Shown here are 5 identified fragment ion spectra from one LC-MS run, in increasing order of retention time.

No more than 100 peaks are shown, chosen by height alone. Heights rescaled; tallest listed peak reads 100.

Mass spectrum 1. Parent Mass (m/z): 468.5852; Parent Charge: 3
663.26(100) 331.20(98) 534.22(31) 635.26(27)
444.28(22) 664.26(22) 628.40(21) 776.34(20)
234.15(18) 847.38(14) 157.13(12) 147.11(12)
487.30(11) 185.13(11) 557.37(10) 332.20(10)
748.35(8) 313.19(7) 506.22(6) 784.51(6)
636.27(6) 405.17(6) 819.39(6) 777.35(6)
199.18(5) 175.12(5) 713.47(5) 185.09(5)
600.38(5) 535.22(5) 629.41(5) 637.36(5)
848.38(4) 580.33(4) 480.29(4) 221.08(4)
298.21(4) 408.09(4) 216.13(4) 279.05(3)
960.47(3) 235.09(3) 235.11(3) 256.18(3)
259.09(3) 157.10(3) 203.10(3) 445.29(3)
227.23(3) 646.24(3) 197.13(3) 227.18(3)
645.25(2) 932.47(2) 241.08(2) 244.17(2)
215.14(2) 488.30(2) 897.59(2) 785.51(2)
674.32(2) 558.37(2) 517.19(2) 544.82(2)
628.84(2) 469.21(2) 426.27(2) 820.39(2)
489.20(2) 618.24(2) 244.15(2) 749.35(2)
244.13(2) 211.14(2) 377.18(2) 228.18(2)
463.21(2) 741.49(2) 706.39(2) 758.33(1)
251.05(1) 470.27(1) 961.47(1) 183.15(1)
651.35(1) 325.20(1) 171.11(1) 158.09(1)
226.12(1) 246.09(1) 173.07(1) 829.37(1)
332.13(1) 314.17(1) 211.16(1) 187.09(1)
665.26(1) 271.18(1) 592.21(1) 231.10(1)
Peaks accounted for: y1 +K (147.11), y2 +S (234.15), y3 +P (331.20), y4 +I (444.28), y5 +I (557.37), y6 +A (628.40), y7 +I (741.49), b2 +RV (256.18), b3 +C[+45.9877] (405.17), b4 +E (534.22), b5 +E (663.26), b5^2 (332.13), b6 +I (776.34), b7 +A (847.38), b8 +I (960.47), y2-H2O (216.13), y3-H2O (313.19), y3-NH3 (314.17), y3-H2O^2 (157.10), y4-H2O (426.27), b4-NH3 (517.19), b5-H2O (645.25), b5-NH3 (646.24), b6-H2O (758.33), b7-H2O (829.37), a2 (228.18), a3 (377.18), a4 (506.22), a5 (635.26), a6 (748.35), a7 (819.39), a8 (932.47), internal IA-CO (157.13), internal IP-CO (183.15), internal PS (185.09), internal IA (185.13), internal II-CO (199.18), internal IP (211.14), internal II (227.18), internal EE-CO (231.10), internal EE-H2O (241.08), internal C[+45.9877]E-CO (251.05), internal EE (259.09), internal C[+45.9877]E (279.05), internal IAI (298.21), internal C[+45.9877]EE (408.09), y3+i (332.20), y4+i (445.29), b4+i (535.22), y5+i (558.37), y6+i (629.41), a5+i (636.27), b5+i (664.26), a6+i (749.35), b6+i (777.35), a7+i (820.39), b7+i (848.38), b8+i (961.47)
Likeliest peptide: RVC[+45.9877]EEIAIIPSK, strong, 90%

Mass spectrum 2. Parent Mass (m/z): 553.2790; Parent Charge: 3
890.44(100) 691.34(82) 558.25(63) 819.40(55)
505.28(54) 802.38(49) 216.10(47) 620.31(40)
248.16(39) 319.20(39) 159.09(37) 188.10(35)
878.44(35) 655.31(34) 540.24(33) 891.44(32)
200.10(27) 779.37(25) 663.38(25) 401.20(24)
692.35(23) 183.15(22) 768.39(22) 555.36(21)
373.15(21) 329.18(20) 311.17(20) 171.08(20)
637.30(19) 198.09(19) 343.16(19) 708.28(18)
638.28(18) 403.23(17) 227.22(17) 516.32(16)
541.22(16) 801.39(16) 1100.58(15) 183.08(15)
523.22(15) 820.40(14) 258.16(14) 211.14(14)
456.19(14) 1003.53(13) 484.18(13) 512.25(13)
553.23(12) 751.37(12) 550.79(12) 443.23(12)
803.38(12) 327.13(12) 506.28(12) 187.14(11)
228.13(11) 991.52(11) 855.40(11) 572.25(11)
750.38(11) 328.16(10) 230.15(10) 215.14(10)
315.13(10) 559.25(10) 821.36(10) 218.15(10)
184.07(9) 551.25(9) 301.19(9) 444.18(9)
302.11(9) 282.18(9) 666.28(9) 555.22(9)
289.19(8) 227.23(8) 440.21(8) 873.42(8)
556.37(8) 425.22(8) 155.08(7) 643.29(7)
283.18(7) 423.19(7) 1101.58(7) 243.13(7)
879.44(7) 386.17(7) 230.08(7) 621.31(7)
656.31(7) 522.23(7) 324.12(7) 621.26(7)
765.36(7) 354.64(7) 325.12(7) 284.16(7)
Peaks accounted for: y2 +TK (248.16), y3 +A (319.20), y4 +W (505.28), y5 +D (620.31), y6 +A (691.34), y7 +Q (819.40), y8 +A (890.44), y9 +L (1003.53), y10 +P (1100.58), y10^2 (550.79), b2 +NT (216.10), b3 +I (329.18), b4 +N (443.23), b5 +D (558.25), b6 +P (655.31), b7 +L (768.39), y2-H2O (230.15), y7-H2O (801.39), y7-NH3 (802.38), y7-H2O^2 (401.20), y8-NH3 (873.42), b2-H2O (198.09), b3-H2O (311.17), b4-H2O (425.22), b5-H2O (540.24), b5-NH3 (541.22), b6-H2O (637.30), b6-NH3 (638.28), b7-H2O (750.38), b7-NH3 (751.37), a2 (188.10), a3 (301.19), internal PL-CO (183.15), internal TI-CO (187.14), internal AQ (200.10), internal PL (211.14), internal TI (215.14), internal IN (228.13), internal ND (230.08), internal PLA (282.18), internal DW (302.11), internal QAD (315.13), internal NDP (327.13), internal IND (343.16), internal ADW (373.15), internal AQAD (386.17), internal INDP (440.21), immonium W (159.09), y4+i (506.28), b5+i (559.25), y5+i (621.31), b6+i (656.31), y6+i (692.35), y7-NH3+i (803.38), y7+i (820.40), y8+i (891.44), y10+i (1101.58)
Likeliest peptide: NTINDPLAQADWATK, very strong, 99%
Modified residues: none | Source protein: Myosin-9a isoform X1 (myh9a, A0A8M2BD16) | Order not fixed by the main ion series: N1-T2, T14-K15
Probable second peptide in the scan: LGEHNIDVLEGNEQFINAAK (4+, m/z 553.53): y2 (218.15), y3 (289.19), y4 (403.23), y5 (516.32), y6 (663.38), b7 (779.37), b8 (878.44), b9 (991.52)

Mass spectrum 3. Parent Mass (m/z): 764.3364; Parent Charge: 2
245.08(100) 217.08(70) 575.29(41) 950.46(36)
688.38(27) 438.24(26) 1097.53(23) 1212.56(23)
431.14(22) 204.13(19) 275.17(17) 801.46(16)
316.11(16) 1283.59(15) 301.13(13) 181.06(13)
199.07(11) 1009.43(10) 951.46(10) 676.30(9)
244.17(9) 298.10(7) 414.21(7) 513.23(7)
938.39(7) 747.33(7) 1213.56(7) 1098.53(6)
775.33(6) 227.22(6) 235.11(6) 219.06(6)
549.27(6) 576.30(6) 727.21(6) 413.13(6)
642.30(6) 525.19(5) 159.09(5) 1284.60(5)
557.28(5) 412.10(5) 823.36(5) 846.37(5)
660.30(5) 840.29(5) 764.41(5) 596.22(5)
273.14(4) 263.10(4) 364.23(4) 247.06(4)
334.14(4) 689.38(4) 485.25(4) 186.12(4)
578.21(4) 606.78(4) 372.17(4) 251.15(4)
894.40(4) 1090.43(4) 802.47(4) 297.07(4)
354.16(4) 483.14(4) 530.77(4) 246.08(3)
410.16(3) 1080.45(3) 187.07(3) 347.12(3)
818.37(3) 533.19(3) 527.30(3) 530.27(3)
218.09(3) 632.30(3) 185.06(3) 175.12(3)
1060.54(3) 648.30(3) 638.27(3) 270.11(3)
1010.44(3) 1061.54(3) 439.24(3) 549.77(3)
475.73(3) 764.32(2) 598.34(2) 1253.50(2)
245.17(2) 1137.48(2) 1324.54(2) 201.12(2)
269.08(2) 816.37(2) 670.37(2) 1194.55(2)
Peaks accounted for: y2 +GK (204.13), y3 +A (275.17), y4 +Y (438.24), y5 +H (575.29), y6 +I (688.38), y7 +I (801.46), y8 +C[+45.9877] (950.46), y8^2 (475.73), y9 +F (1097.53), y9^2 (549.27), y10 +D (1212.56), y10^2 (606.78), y11 +A (1283.59), y11^2 (642.30), b2 +DE (245.08), b3 +A (316.11), b4 +D (431.14), b5 +F (578.21), b6 +C[+45.9877] (727.21), b7 +I (840.29), b9 +IH (1090.43), b10 +Y (1253.50), b11 +A (1324.54), y2-H2O (186.12), y10-H2O (1194.55), b3-H2O (298.10), b4-H2O (413.13), a2 (217.08), internal AD (187.07), internal YA (235.11), internal IH (251.15), internal DF (263.10), internal FC[+45.9877]-CO (269.08), internal HY-CO (273.14), internal FC[+45.9877] (297.07), internal HY (301.13), internal ADF (334.14), internal IIH (364.23), internal HYA (372.17), internal FC[+45.9877]I (410.16), internal DFC[+45.9877] (412.10), internal IHY (414.21), internal ADFC[+45.9877] (483.14), internal IHYA (485.25), internal C[+45.9877]IIH (513.23), internal DFC[+45.9877]I (525.19), internal IIHY (527.30), a2+i (218.09), b2+i (246.08), y4+i (439.24), y9^2+i (549.77), y5+i (576.30), y6+i (689.38), y7+i (802.47), y8+i (951.46), y9+i (1098.53), y10+i (1213.56), y11+i (1284.60)
Likeliest peptide: DEADFC[+45.9877]IIHYAGK, strong, 90%
Source protein: Myosin-9 isoform X1 (myh9b, A0AC58J082)

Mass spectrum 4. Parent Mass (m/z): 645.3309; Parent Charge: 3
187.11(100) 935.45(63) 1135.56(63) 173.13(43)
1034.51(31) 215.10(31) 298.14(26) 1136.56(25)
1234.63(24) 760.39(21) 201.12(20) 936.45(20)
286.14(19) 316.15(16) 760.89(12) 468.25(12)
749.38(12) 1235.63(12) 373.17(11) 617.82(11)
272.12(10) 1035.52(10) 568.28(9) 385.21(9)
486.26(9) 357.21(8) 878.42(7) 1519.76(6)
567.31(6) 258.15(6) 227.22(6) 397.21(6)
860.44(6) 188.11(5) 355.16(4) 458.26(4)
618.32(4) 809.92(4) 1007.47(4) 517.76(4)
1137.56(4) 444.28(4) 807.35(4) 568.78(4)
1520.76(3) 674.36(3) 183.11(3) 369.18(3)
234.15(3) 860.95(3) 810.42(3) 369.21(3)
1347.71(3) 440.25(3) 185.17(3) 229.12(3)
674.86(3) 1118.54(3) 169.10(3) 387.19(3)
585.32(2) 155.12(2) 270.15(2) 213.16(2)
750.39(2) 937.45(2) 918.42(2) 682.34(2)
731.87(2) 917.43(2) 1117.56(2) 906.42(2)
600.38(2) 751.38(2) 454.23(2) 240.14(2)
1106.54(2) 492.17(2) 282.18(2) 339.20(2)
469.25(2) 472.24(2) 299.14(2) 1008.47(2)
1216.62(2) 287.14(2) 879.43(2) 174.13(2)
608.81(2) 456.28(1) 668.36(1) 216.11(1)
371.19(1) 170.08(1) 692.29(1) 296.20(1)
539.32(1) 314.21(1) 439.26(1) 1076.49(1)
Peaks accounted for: y2 +SK (234.15), y4 +PL (444.28), y5 +R (600.38), y6 +C[+45.9877] (749.38), y7 +E (878.42), y8 +G (935.45), y9 +V (1034.51), y9^2 (517.76), y10 +T (1135.56), y10^2 (568.28), y11 +V (1234.63), y11^2 (617.82), y12 +I (1347.71), y12^2 (674.36), y13^2 +D (731.87), y14 +G (1519.76), y14^2 (760.39), y15^2 +V (809.92), y16^2 +T (860.44), b2 +DV (215.10), b3 +T (316.15), b5 +VG (472.24), y8-H2O (917.43), y8-NH3 (918.42), y10-H2O (1117.56), y10-NH3 (1118.54), y11-H2O (1216.62), y11-H2O^2 (608.81), b3-H2O (298.14), b4-H2O (397.21), b5-H2O (454.23), b7-H2O (682.34), a2 (187.11), internal VT-CO (173.13), internal VT-H2O (183.11), internal IV-CO (185.17), internal VT (201.12), internal IV (213.16), internal DI (229.12), internal TVG-H2O (240.14), internal TVG (258.15), internal VGD (272.12), internal GDI (286.14), internal IVT-H2O (296.20), internal IVT (314.21), internal VTVG (357.21), internal TVGD (373.17), internal VGDI (385.21), internal TVGE (387.19), internal GEC[+45.9877]R (492.17), internal VT-CO+i (174.13), a2+i (188.11), b2+i (216.11), internal GDI+i (287.14), b3-H2O+i (299.14), y10^2+i (568.78), y11^2+i (618.32), y12^2+i (674.86), y6+i (750.39), y14^2+i (760.89), y15^2+i (810.42), y16^2+i (860.95), y7+i (879.43), y8+i (936.45), y8+2i (937.45), y9+i (1035.52), y10+i (1136.56), y10+2i (1137.56), y11+i (1235.63), y14+i (1520.76)
Likeliest peptide: DVTVGDIVTVGEC[+45.9877]RPLSK, strong, 90%
Source protein: Small ribosomal subunit protein uS17 (rps11, Q7ZV05)

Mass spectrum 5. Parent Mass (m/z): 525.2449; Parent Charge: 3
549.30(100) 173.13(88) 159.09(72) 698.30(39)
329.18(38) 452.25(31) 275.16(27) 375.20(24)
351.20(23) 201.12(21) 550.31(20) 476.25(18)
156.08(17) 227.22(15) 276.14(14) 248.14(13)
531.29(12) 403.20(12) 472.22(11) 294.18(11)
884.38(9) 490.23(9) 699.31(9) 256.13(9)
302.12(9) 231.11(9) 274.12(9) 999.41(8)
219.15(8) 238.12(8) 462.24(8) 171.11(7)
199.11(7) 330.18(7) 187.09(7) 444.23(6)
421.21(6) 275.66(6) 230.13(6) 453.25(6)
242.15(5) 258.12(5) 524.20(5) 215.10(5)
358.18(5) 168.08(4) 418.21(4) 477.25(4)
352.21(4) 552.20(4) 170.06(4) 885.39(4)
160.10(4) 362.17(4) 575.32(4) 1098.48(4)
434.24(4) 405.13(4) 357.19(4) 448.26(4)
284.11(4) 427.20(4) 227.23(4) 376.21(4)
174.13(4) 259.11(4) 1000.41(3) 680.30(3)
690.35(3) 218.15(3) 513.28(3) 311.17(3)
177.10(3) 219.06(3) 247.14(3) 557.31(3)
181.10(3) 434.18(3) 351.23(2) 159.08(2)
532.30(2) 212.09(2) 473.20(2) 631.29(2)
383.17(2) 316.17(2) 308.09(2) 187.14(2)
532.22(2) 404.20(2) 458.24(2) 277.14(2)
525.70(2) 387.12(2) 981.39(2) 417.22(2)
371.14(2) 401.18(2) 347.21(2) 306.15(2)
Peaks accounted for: y2 +FK (294.18), y3 +G (351.20), y4 +T (452.25), y5 +P (549.30), y5^2 (275.16), y6 +C[+45.9877] (698.30), y7 +W (884.38), y8 +D (999.41), y9 +V (1098.48), b2 +SI (201.12), b3 +Q (329.18), b4 +F (476.25), b5 +V (575.32), b6 +D (690.35), y4-H2O (434.24), y5-H2O (531.29), y6-H2O (680.30), y7-NH3^2 (434.18), y8-H2O (981.39), b3-H2O (311.17), b4-H2O (458.24), b5-H2O (557.31), a2 (173.13), a4 (448.26), internal PT-CO (171.11), internal PT-H2O (181.10), internal PT (199.11), internal VD (215.10), internal FV-CO (219.15), internal PTG-H2O (238.12), internal IQ (242.15), internal FV (247.14), internal QF-CO (248.14), internal PTG (256.13), internal DW-CO (274.12), internal QF (276.14), internal DW (302.12), internal TGF (306.15), internal FVD (362.17), internal QFV (375.20), internal VDW (401.18), internal PTGF (403.20), internal C[+45.9877]PTG (405.13), internal QFVD (490.23), immonium W (159.09), immonium W+i (160.10), a2+i (174.13), y5^2+i (275.66), internal QF+i (277.14), b3+i (330.18), y3+i (352.21), internal QFV+i (376.21), internal PTGF+i (404.20), y4+i (453.25), b4+i (477.25), y5-H2O+i (532.30), y5+i (550.31), y6+i (699.31), y7+i (885.39), y8+i (1000.41)
Likeliest peptide: SIQFVDWC[+45.9877]PTGFK, strong, 90%

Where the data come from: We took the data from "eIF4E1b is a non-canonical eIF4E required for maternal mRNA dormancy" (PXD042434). organism=Danio rerio. Digestion: trypsin. Ion dissociation was performed by HCD.